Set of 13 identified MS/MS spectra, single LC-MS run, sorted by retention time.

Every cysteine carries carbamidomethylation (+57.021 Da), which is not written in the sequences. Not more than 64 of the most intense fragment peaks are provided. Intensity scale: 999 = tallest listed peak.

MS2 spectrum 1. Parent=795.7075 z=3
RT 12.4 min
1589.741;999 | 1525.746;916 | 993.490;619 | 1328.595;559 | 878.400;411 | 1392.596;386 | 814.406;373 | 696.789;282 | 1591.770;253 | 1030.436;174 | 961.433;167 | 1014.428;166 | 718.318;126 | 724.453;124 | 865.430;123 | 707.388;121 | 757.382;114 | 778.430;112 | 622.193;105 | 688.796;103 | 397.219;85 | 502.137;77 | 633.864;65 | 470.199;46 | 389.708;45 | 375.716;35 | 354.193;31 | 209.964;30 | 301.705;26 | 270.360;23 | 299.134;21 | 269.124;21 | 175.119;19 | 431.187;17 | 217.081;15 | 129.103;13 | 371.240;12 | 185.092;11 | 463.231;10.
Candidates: {"GPGGKPAAAASQPSNTDGPSLDM(+15.99)SR": "90%"}
PTMs: oxidation on M23 | Calculated mass: 2384.1027 Da
Ion assignments: y1 (175.119) | b4 (269.124) | b9++ (354.193) | b10++ (389.708) | b5 (397.219) | y8-NH3++ (431.187) | b9 (707.388) | y7-CH4SO (757.382) | b10 (778.430) | y8-CH4SO (814.406) | y8 (878.400) | y13 (1392.596)

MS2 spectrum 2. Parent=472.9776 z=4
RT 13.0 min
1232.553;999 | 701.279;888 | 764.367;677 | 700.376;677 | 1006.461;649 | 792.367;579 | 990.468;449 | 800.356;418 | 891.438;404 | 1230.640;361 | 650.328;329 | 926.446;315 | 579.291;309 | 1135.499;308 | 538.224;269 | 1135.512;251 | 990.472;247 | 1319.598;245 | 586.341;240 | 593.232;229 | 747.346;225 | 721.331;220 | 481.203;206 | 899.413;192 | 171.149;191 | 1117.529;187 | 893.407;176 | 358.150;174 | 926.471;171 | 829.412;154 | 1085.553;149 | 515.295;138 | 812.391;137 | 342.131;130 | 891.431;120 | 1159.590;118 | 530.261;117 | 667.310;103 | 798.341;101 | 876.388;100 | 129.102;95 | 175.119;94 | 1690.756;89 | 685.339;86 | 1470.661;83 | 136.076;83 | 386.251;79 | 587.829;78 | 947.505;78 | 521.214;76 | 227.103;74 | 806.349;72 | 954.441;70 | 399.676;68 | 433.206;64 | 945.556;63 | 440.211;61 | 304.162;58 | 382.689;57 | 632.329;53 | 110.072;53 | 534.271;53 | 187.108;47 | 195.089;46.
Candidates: {"VVYGHLDDPENAEM(+15.99)KR": "99%"}
PTMs: oxidation on M14 | Calculated mass: 1887.8785 Da
Ion assignments: immonium H (110.072) | immonium Y (136.076) | a2 (171.149) | y1 (175.119) | internal DPE (342.131) | internal YGH (358.150) | y6++ (382.689) | y3-CH4SO (386.251) | internal HLDD (481.203) | y4-CH4SO (515.295) | y4 (579.291) | y5 (650.328) | y11++ (667.310) | y6-CH4SO (700.376) | y6-NH3 (747.346) | y6 (764.367) | y7-CH4SO (829.412) | y7-NH3 (876.388) | y7 (893.407) | b8 (899.413) | y8-CH4SO (926.471) | y8 (990.468) | y12 (1470.661) | y14 (1690.756)
Further peaks fit a co-eluting peptide: VSPEDVAKCEER, charge 3, m/z 473.56; its peaks: b2 (187.108) | y2 (304.162) | y3 (433.206) | y4 (593.232) | y5 (721.331) | y6 (792.367) | y7 (891.431) | y8 (1006.461) | y9 (1135.499) | y10 (1232.553)

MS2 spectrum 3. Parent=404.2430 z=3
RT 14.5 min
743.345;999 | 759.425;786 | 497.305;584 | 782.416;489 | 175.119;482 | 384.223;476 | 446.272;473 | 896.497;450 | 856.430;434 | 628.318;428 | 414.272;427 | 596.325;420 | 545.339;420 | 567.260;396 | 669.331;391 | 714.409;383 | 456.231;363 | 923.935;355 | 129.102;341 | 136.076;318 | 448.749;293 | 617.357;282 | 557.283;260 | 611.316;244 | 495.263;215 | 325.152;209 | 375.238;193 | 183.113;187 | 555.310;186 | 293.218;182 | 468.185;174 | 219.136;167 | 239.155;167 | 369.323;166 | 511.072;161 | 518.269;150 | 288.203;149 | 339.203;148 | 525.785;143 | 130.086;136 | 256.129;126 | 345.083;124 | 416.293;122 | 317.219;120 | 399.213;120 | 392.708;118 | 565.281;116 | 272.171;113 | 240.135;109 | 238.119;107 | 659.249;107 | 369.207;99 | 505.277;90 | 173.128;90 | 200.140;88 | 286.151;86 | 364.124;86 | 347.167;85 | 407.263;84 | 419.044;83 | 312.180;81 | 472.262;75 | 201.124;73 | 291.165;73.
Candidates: {"KPSALPSNVGLK": "90%"}
PTMs: none | Calculated mass: 1209.7081 Da
Ion assignments: y1-H2O (129.102) | y1-NH3 (130.086) | y3 (317.219) | b4 (384.223) | y4 (416.293) | b5 (497.305) | y6 (617.357) | y7 (714.409)

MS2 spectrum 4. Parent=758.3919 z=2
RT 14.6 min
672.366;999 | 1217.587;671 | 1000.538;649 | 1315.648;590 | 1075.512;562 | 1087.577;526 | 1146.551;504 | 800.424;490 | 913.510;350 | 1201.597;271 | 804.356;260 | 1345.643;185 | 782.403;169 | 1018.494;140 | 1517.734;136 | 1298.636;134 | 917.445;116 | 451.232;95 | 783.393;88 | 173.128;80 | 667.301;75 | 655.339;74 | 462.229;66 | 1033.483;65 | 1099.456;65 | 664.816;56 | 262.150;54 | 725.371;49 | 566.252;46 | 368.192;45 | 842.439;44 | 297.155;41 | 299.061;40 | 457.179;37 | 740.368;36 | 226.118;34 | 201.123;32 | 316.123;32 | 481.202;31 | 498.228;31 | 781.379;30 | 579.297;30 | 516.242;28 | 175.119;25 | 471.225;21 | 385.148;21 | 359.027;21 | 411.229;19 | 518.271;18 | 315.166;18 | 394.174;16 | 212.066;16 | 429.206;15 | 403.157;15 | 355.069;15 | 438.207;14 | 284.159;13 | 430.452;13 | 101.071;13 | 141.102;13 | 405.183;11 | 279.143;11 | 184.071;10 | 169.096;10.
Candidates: {"TVNNSSIQPIAESR": "99%"}
PTMs: none | Calculated mass: 1514.7689 Da
Ion assignments: immonium Q (101.071) | a2 (173.128) | y1 (175.119) | b2 (201.123) | internal QP (226.118) | y2 (262.150) | b3-H2O (297.155) | b3 (315.166) | internal NNS (316.123) | internal NNSS (403.157) | b4 (429.206) | y4 (462.229) | b5-H2O (498.228) | b5 (516.242) | y6-NH3 (655.339) | y6 (672.366) | y7-H2O (782.403) | y7-NH3 (783.393) | y7 (800.424) | y8 (913.510) | y9 (1000.538) | y10 (1087.577) | y12-NH3 (1298.636) | y12 (1315.648)
Further peaks fit a co-eluting peptide: APQAAGTIHTDFER, charge 2, m/z 757.37; its peaks: b2 (169.096) | b4 (368.192) | y3 (451.232) | y4 (566.252) | y5 (667.301) | y6 (804.356) | y7 (917.445) | y8 (1018.494) | y9 (1075.512) | y10 (1146.551) | y11 (1217.587) | y12 (1345.643)

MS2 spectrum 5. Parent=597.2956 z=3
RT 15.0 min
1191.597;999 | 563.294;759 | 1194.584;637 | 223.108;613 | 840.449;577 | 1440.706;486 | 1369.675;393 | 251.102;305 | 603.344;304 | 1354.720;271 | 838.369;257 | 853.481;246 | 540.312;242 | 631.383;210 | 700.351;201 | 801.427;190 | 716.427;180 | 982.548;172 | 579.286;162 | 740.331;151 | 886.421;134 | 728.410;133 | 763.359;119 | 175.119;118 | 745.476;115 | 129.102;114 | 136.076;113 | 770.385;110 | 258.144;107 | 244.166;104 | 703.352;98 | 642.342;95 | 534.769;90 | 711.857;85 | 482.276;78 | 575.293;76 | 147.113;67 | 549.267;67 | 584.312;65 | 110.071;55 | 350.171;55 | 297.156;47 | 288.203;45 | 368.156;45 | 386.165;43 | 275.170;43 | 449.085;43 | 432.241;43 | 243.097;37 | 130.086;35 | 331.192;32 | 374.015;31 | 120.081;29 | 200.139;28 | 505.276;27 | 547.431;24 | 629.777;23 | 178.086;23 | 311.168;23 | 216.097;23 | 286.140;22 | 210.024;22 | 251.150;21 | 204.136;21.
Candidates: {"SYVASDGQEHLGSALQK": "99%"}
PTMs: none | Calculated mass: 1788.8642 Da
Ion assignments: immonium H (110.071) | y1-H2O (129.102) | y1-NH3 (130.086) | immonium Y (136.076) | y1 (147.113) | internal GSA (216.097) | a2 (223.108) | b2 (251.102) | y2-NH3 (258.144) | y2 (275.170) | b3 (350.171) | y11-H2O++ (575.293) | y11++ (584.312) | y6 (603.344) | y14-H2O++ (711.857) | y7 (716.427) | y15++ (770.385) | y8 (853.481) | y9 (982.548) | y13 (1369.675) | y14 (1440.706)

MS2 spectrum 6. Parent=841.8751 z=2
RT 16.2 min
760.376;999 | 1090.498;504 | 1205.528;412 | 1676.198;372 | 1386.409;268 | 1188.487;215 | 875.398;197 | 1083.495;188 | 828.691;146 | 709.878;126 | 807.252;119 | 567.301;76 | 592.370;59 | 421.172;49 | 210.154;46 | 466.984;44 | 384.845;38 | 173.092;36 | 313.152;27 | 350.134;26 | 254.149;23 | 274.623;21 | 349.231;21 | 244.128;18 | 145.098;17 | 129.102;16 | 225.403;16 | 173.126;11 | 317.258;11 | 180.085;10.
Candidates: {"TAASFDSQDPASMQAR": "90%"}
PTMs: none | Calculated mass: 1681.7366 Da
Ion assignments: a2 (145.098) | b2 (173.092) | b3 (244.128) | b4-H2O (313.152) | internal SFD (350.134) | internal ASFD (421.172) | y7 (760.376) | y8 (875.398) | y10 (1090.498) | y11-NH3 (1188.487) | y11 (1205.528)

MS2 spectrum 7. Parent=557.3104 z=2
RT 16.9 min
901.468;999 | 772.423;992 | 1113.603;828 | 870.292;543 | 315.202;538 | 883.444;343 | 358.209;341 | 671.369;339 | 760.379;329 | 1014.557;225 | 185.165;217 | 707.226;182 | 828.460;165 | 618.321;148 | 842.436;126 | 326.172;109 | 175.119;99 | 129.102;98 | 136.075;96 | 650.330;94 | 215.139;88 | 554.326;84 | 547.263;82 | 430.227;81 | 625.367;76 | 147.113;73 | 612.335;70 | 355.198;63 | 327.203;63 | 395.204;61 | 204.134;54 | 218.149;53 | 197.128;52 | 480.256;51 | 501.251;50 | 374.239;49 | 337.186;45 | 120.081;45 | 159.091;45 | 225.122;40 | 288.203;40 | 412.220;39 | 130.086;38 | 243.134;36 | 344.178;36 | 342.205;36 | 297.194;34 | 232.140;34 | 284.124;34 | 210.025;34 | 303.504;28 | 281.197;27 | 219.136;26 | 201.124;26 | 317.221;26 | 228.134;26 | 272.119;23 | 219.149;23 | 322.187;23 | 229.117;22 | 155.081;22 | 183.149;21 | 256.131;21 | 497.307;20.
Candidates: {"VLETLGADPAK": "99%"}
PTMs: none | Calculated mass: 1112.6077 Da
Ion assignments: y1-H2O (129.102) | y1-NH3 (130.086) | y1 (147.113) | a2 (185.165) | internal TL-H2O (197.128) | y2-NH3 (201.124) | internal TL (215.139) | y2 (218.149) | internal LE-H2O (225.122) | internal LE (243.134) | internal ADP (284.124) | y3-H2O (297.194) | y3 (315.202) | b3 (342.205) | y4-H2O (412.220) | y4 (430.227) | y7 (671.369) | y8 (772.423) | y9-H2O (883.444) | y9 (901.468) | y10 (1014.557)

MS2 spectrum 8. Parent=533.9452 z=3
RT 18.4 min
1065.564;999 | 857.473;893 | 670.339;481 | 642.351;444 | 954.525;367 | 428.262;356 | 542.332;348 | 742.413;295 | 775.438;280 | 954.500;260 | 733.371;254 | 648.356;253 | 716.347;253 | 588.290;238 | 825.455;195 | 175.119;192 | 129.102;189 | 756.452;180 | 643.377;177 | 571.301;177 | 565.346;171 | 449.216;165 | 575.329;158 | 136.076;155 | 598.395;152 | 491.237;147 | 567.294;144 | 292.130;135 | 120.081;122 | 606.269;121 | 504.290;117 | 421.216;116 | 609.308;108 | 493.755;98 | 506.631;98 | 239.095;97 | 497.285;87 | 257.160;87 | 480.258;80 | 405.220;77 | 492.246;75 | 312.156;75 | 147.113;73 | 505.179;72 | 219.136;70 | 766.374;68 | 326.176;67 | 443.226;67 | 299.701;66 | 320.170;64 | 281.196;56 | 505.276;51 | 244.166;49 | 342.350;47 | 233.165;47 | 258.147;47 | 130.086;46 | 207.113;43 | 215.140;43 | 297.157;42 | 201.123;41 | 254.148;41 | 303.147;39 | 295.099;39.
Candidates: {"KVLDDALEQCPGVR": "90%"}
PTMs: only the fixed ones | Calculated mass: 1598.8086 Da
Ion assignments: y1 (175.119) | y2-NH3 (257.160) | y4 (428.262) | b5 (571.301) | y5 (588.290) | b6 (642.351) | y6 (716.347)

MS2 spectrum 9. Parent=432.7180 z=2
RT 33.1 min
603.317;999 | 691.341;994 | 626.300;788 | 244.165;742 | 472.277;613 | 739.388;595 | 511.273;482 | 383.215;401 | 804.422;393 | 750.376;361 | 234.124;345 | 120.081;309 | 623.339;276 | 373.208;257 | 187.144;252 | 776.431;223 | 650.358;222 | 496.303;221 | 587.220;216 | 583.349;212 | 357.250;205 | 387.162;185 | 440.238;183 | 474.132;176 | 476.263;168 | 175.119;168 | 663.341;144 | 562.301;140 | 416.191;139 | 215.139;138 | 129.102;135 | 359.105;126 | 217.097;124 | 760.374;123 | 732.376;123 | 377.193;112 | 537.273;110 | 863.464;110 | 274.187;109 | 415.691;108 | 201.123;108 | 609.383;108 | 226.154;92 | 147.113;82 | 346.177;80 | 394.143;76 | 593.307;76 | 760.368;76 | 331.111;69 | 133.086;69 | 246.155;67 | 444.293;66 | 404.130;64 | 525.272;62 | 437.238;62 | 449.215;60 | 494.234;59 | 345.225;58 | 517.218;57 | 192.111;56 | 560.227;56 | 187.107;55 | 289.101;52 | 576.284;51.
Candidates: {"NFMDLPK": "99%"}
PTMs: none | Calculated mass: 863.4211 Da
Ion assignments: immonium F (120.081) | y1-H2O (129.102) | y1 (147.113) | y2-H2O (226.154) | a2 (234.124) | y2 (244.165) | y3 (357.250) | internal FMD (394.143) | y4 (472.277) | y5 (603.317) | y6-H2O (732.376)

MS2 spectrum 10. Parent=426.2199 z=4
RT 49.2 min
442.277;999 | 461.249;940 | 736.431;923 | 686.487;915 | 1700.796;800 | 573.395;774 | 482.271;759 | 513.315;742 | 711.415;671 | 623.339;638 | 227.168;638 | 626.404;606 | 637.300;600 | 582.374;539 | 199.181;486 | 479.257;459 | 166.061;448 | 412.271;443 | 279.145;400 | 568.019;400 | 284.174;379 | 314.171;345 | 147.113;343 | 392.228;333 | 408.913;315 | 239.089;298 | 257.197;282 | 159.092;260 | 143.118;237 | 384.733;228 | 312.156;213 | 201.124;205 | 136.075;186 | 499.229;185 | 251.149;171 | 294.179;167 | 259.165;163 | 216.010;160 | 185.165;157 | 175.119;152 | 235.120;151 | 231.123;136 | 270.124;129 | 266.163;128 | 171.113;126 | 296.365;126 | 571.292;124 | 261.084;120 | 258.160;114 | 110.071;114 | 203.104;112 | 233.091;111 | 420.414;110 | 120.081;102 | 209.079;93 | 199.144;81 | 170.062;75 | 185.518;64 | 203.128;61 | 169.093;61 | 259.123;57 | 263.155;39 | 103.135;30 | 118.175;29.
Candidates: {"GLNYEEWVEGLKHK": "90%"}
PTMs: none | Calculated mass: 1700.8522 Da
Ion assignments: immonium H (110.071) | immonium Y (136.075) | a2 (143.118) | y1 (147.113) | immonium W (159.092) | b2 (171.113) | y2-H2O (266.163) | y2 (284.174) | y3 (412.271) | y5 (582.374) | y6 (711.415)

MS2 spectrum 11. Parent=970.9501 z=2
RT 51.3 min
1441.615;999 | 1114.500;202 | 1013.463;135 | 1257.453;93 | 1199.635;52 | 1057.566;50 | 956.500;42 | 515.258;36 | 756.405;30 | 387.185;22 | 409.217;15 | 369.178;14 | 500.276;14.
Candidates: {"VASEIPDDTPSSFADFSR": "90%"}
PTMs: none | Calculated mass: 1939.8800 Da
Ion assignments: b4-H2O (369.178) | b4 (387.185) | y3 (409.217) | y9 (1013.463) | y10 (1114.500) | y13 (1441.615)

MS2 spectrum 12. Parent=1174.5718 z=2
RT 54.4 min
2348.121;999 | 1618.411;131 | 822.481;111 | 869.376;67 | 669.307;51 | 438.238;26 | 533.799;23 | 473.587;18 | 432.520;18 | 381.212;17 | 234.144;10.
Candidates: {"VAIGLRPDSPSWAEAEACGFSK": "90%"}
PTMs: only the fixed ones | Calculated mass: 2347.1267 Da
Ion assignments: y2 (234.144) | y3 (381.212) | y4 (438.238) | y6 (669.307) | b8 (822.481) | y8 (869.376) | precursor (2348.121)

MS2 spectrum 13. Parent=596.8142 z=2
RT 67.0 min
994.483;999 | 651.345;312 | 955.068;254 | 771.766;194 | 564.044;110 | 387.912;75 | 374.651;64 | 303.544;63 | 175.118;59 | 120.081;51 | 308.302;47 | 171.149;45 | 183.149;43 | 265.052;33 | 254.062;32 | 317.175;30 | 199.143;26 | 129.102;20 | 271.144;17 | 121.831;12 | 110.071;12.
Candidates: {"VVDLDSFLER": "90%"}
PTMs: none | Calculated mass: 1191.6136 Da
Ion assignments: immonium F (120.081) | a2 (171.149) | y1 (175.118) | b2 (199.143) | y5-H2O++ (317.175) | y5 (651.345) | y8 (994.483)

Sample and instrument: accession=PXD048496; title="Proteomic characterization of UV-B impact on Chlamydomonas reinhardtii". Sample species: Chlamydomonas reinhardtii. Proteolytic enzyme: trypsin. The instrument was Q Exactive HF.